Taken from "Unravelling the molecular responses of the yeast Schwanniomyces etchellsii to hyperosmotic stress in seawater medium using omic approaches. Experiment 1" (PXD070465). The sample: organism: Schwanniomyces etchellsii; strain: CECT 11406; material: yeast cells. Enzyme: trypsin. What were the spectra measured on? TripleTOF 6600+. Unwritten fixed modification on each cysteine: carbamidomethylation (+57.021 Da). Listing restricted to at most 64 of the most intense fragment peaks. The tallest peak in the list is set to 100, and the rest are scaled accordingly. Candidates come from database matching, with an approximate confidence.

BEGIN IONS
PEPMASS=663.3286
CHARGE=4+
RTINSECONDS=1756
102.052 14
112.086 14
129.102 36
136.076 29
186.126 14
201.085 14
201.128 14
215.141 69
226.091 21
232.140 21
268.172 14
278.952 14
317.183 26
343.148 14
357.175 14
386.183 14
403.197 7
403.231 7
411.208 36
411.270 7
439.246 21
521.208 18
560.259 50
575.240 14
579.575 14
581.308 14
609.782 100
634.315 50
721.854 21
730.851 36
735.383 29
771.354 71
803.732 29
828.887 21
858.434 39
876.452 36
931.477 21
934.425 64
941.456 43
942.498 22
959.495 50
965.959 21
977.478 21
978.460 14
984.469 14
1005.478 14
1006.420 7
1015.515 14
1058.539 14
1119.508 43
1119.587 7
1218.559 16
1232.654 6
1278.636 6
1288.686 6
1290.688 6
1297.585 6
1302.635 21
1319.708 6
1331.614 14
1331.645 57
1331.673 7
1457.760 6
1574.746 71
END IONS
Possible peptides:
- ELADKYGVTVNEIVNAYHICEGR | very strong
Monoisotopic mass: 2649.2857 Da
Precursor error: -0.2 ppm
Cleavages seen: 12 of 22
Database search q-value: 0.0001
Matched peaks: y10^2+ at 609.782; y6 at 771.354; y13 at 1574.746; a2 at 215.141; y7 at 934.425; y11 at 1331.645; y9^2+ at 560.259; b9-H2O at 959.495; y9 at 1119.508; b8-H2O at 858.434; y12^2+ at 730.851; b8 at 876.452; Imm-Y at 136.076; y2 at 232.140; y12-H2O^2+ at 721.854; y14-NH3^2+ at 828.887; b17-H2O^2+ at 931.477; y17^2+ at 965.959; b9 at 977.478; b12-NH3 at 1302.635; y4 at 521.208; y10 at 1218.559; Imm-R-NH3 at 112.086; int. NEI at 357.175; y6^2+ at 386.183; b10-H2O at 1058.539